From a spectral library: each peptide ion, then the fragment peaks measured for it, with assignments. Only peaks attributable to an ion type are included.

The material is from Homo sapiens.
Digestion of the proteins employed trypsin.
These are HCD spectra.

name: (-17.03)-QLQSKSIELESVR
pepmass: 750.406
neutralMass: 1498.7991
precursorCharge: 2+
peakList:
- {mz: 101.0709, intensity: 0.314, ion: "imm. Q"}
- {mz: 112.0866, intensity: 0.030, ion: "imm. R-NH3"}
- {mz: 158.0912, intensity: 0.042, ion: "y1-NH3"}
- {mz: 173.1278, intensity: 0.040, ion: "int SI-CO"}
- {mz: 175.1184, intensity: 0.354, ion: "y1"}
- {mz: 187.1072, intensity: 0.021, ion: "int SV"}
- {mz: 197.1279, intensity: 0.127, ion: "a2"}
- {mz: 198.1226, intensity: 0.074, ion: "int SK-H2O"}
- {mz: 201.1226, intensity: 0.034, ion: "int SI"}
- {mz: 216.1333, intensity: 0.325, ion: "int SK"}
- {mz: 225.1227, intensity: 0.115, ion: "b2"}
- {mz: 242.1494, intensity: 0.073, ion: "int LQ"}
- {mz: 243.1328, intensity: 0.029, ion: "int IE"}
- {mz: 257.1591, intensity: 0.013, ion: "y2-NH3"}
- {mz: 274.1860, intensity: 0.030, ion: "y2"}
- {mz: 303.1660, intensity: 0.013, ion: "int SKS"}
- {mz: 325.1854, intensity: 0.028, ion: "a3"}
- {mz: 329.1805, intensity: 0.021, ion: "int LQS"}
- {mz: 330.1649, intensity: 0.028, ion: "int SIE"}
- {mz: 344.1920, intensity: 0.054, ion: "y3-NH3"}
- {mz: 353.1805, intensity: 0.338, ion: "b3"}
- {mz: 361.2177, intensity: 0.194, ion: "y3"}
- {mz: 412.2199, intensity: 0.039, ion: "a4"}
- {mz: 422.1991, intensity: 0.049, ion: "b4-H2O"}
- {mz: 440.2106, intensity: 0.085, ion: "b4"}
- {mz: 490.2602, intensity: 0.115, ion: "y4"}
- {mz: 530.8029, intensity: 0.068, ion: "y9²⁺"}
- {mz: 550.2956, intensity: 0.013, ion: "b5-H2O"}
- {mz: 565.3127, intensity: 0.026, ion: "y10-H2O²⁺"}
- {mz: 568.3060, intensity: 0.025, ion: "b5"}
- {mz: 574.3195, intensity: 0.054, ion: "y10²⁺"}
- {mz: 586.3134, intensity: 0.013, ion: "y5-NH3"}
- {mz: 603.3452, intensity: 0.207, ion: "y5"}
- {mz: 629.3408, intensity: 0.040, ion: "y11-H2O²⁺"}
- {mz: 629.8358, intensity: 0.066, ion: "y11-NH3²⁺"}
- {mz: 637.3289, intensity: 0.081, ion: "b6-H2O"}
- {mz: 655.3378, intensity: 0.096, ion: "b6"}
- {mz: 714.3794, intensity: 0.026, ion: "y6-H2O"}
- {mz: 732.3862, intensity: 0.328, ion: "y6"}
- {mz: 741.3997, intensity: 0.064, ion: "precursor-H2O²⁺"}
- {mz: 741.8989, intensity: 0.067, ion: "precursor-H2O²⁺ isotope"}
- {mz: 768.4149, intensity: 0.023, ion: "b7"}
- {mz: 845.4700, intensity: 0.287, ion: "y7"}
- {mz: 897.4587, intensity: 0.023, ion: "b8"}
- {mz: 914.4933, intensity: 0.065, ion: "y8-H2O"}
- {mz: 932.5007, intensity: 1.000, ion: "y8"}
- {mz: 1060.5959, intensity: 0.162, ion: "y9"}
- {mz: 1147.6285, intensity: 0.191, ion: "y10"}
Est. probability: 99%

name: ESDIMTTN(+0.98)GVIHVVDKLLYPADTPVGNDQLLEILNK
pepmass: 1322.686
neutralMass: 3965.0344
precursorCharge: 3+
peakList:
- {mz: 314.0985, intensity: 0.064, ion: "b3-H2O"}
- {mz: 332.1089, intensity: 0.261, ion: "b3"}
- {mz: 374.2406, intensity: 0.177, ion: "y3"}
- {mz: 385.1715, intensity: 0.051, ion: "int PADT"}
- {mz: 417.1997, intensity: 0.062, ion: "a4"}
- {mz: 427.1839, intensity: 0.076, ion: "b4-H2O"}
- {mz: 445.1916, intensity: 0.190, ion: "b4"}
- {mz: 487.3249, intensity: 0.142, ion: "y4"}
- {mz: 518.3349, intensity: 0.042, ion: "int KLLY"}
- {mz: 548.2396, intensity: 0.057, ion: "a5"}
- {mz: 576.2363, intensity: 0.070, ion: "b5"}
- {mz: 616.3679, intensity: 0.147, ion: "y5"}
- {mz: 659.2671, intensity: 0.040, ion: "b6-H2O"}
- {mz: 677.2826, intensity: 0.051, ion: "b6"}
- {mz: 726.9077, intensity: 0.166, ion: "y13²⁺"}
- {mz: 760.3152, intensity: 0.059, ion: "b7-H2O"}
- {mz: 777.4324, intensity: 0.039, ion: "y14²⁺"}
- {mz: 893.3585, intensity: 0.051, ion: "b8"}
- {mz: 918.9852, intensity: 0.551, ion: "y17²⁺"}
- {mz: 927.4613, intensity: 0.064, ion: "b17²⁺"}
- {mz: 970.5881, intensity: 0.071, ion: "y8"}
- {mz: 975.0149, intensity: 0.053, ion: "b18-H2O²⁺"}
- {mz: 984.0068, intensity: 0.074, ion: "b18²⁺"}
- {mz: 1000.5197, intensity: 0.160, ion: "y18²⁺"}
- {mz: 1056.5522, intensity: 0.073, ion: "b19-H2O²⁺"}
- {mz: 1065.5430, intensity: 0.244, ion: "b19²⁺"}
- {mz: 1085.6156, intensity: 0.062, ion: "y9"}
- {mz: 1177.6322, intensity: 0.045, ion: "y21²⁺"}
- {mz: 1207.0956, intensity: 0.059, ion: "b22²⁺"}
- {mz: 1239.6346, intensity: 0.059, ion: "y11-NH3"}
- {mz: 1256.6807, intensity: 0.208, ion: "y11"}
- {mz: 1284.7094, intensity: 0.045, ion: "y23²⁺"}
- {mz: 1316.6923, intensity: 0.068, ion: "precursor-H2O³⁺"}
- {mz: 1398.6614, intensity: 0.066, ion: "b13"}
- {mz: 1402.7596, intensity: 0.060, ion: "y25²⁺"}
- {mz: 1435.8019, intensity: 0.154, ion: "y13-NH3"}
- {mz: 1452.8065, intensity: 0.663, ion: "y13"}
- {mz: 1498.7303, intensity: 0.063, ion: "b28²⁺"}
- {mz: 1553.8563, intensity: 0.381, ion: "y14"}
- {mz: 1554.8505, intensity: 0.401, ion: "y14 isotope"}
- {mz: 1612.7686, intensity: 0.132, ion: "b15"}
- {mz: 1668.8801, intensity: 0.161, ion: "y15"}
- {mz: 1695.9395, intensity: 0.070, ion: "y31²⁺"}
- {mz: 1739.9362, intensity: 0.085, ion: "y16"}
- {mz: 1819.9252, intensity: 0.066, ion: "y17-NH3"}
- {mz: 1836.9663, intensity: 1.000, ion: "y17"}
- {mz: 1967.0144, intensity: 0.158, ion: "b18"}
- {mz: 2000.0236, intensity: 0.190, ion: "y18"}
- {mz: 2113.0920, intensity: 0.141, ion: "y19"}
- {mz: 2130.0972, intensity: 0.262, ion: "b19"}
Est. probability: 99%

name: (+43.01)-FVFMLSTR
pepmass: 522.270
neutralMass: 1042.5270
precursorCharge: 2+
peakList:
- {mz: 120.0813, intensity: 0.918, ion: "imm. F"}
- {mz: 158.0931, intensity: 0.069, ion: "y1-NH3"}
- {mz: 163.0870, intensity: 0.535, ion: "a1"}
- {mz: 173.1296, intensity: 0.047, ion: "int LS-CO"}
- {mz: 175.1197, intensity: 0.274, ion: "y1"}
- {mz: 191.0820, intensity: 0.689, ion: "b1"}
- {mz: 201.1238, intensity: 0.042, ion: "int LS"}
- {mz: 217.1382, intensity: 0.024, ion: "int ML-CO"}
- {mz: 219.1498, intensity: 0.197, ion: "int VF-CO"}
- {mz: 245.1325, intensity: 0.026, ion: "int ML"}
- {mz: 247.1444, intensity: 0.054, ion: "int VF"}
- {mz: 251.1221, intensity: 0.098, ion: "int FM-CO"}
- {mz: 259.1409, intensity: 0.027, ion: "y2-NH3"}
- {mz: 262.1555, intensity: 0.027, ion: "a2"}
- {mz: 276.1677, intensity: 0.046, ion: "y2"}
- {mz: 279.1167, intensity: 0.070, ion: "int FM"}
- {mz: 290.1504, intensity: 0.307, ion: "b2"}
- {mz: 346.1729, intensity: 0.066, ion: "y3-NH3"}
- {mz: 363.1999, intensity: 0.170, ion: "y3"}
- {mz: 437.2161, intensity: 0.090, ion: "b3"}
- {mz: 476.2834, intensity: 0.362, ion: "y4"}
- {mz: 607.3248, intensity: 0.455, ion: "y5"}
- {mz: 737.3694, intensity: 0.047, ion: "y6-NH3"}
- {mz: 754.3929, intensity: 1.000, ion: "y6"}
- {mz: 853.4620, intensity: 0.263, ion: "y7"}
Est. probability: 99%